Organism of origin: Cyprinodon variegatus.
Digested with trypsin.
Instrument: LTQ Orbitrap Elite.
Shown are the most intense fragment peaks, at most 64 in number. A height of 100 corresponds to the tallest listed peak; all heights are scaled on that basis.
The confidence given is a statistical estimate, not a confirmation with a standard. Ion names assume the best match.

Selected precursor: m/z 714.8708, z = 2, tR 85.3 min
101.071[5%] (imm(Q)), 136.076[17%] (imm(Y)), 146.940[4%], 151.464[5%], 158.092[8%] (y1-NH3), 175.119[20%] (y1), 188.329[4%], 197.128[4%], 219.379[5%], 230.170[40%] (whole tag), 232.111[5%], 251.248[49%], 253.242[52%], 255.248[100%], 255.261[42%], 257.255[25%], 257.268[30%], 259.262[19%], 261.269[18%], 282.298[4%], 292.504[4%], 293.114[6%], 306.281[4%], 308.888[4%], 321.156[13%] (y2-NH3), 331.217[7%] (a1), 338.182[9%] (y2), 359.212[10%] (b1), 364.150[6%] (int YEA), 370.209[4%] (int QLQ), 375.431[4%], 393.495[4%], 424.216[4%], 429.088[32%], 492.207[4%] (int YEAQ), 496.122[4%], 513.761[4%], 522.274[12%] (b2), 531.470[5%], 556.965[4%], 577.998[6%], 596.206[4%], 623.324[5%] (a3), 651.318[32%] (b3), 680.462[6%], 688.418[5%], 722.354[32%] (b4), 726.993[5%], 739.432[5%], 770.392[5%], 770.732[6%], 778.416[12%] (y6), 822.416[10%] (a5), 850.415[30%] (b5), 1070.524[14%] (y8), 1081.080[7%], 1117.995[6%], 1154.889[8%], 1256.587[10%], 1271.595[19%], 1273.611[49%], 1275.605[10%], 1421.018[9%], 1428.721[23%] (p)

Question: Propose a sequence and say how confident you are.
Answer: {"(tmt)-EYEAQLQYR": "99%"}

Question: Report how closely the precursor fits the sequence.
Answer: Theory gives m/z 714.8697; the error is then +1.6 ppm.

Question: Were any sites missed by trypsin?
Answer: No missed sites.

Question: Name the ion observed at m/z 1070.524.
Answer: m/z 1070.524 is identified as y8, representing the last 8 residues (YEAQLQYR), charge 1+.